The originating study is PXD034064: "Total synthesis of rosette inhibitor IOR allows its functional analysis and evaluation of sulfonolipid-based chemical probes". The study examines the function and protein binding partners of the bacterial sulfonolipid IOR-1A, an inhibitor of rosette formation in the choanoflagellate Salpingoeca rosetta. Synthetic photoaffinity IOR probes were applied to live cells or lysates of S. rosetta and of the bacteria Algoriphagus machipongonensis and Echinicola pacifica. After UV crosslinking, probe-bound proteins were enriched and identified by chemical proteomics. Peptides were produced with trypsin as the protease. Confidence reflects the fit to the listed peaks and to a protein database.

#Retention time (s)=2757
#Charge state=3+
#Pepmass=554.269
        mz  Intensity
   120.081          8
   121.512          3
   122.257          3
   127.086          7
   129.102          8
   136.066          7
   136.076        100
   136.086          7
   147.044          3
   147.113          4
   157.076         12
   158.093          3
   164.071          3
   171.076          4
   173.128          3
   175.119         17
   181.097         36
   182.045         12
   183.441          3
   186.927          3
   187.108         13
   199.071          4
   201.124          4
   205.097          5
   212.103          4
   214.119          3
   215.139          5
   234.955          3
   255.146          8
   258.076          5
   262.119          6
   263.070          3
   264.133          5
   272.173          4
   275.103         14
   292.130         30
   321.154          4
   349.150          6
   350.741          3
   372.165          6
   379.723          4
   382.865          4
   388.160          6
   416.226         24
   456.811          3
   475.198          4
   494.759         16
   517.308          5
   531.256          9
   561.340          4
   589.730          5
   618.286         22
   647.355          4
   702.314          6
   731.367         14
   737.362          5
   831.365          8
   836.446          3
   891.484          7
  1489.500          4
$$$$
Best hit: SYHSVQEVLSDGSPR (0.99)
Modifications: none; Formula: C70H109N21O26; Theoretical neutral mass: 1659.7853 Da; Explained intensity: 46%; Backbone bonds with an ion: 10 of 14; Protein match: Fe2OG dioxygenase domain-containing protein (PTSG_06314, F2UCJ8); Residues: 235-249; Precursor neutral mass: 1659.785 Da; Residues the ladder does not order: S1-H3, V5-Q6, G12-S13
Fragment annotation: y(1)+ at 175.12 | y(2)+ at 272.17 | y(4)+ at 416.23 | y(5)+ at 531.26 | y(6)+ at 618.29 | y(7)+ at 731.37 | b(3)+ at 388.16 | b(4)+ at 475.20 | b(6)+ at 702.31 | b(7)+ at 831.37 | y(1)-NH3+ at 158.09 | y(2)-NH3+ at 255.15 | internal LS-CO at 173.13 | internal SV at 187.11 | internal LS at 201.12 | immonium Y at 136.08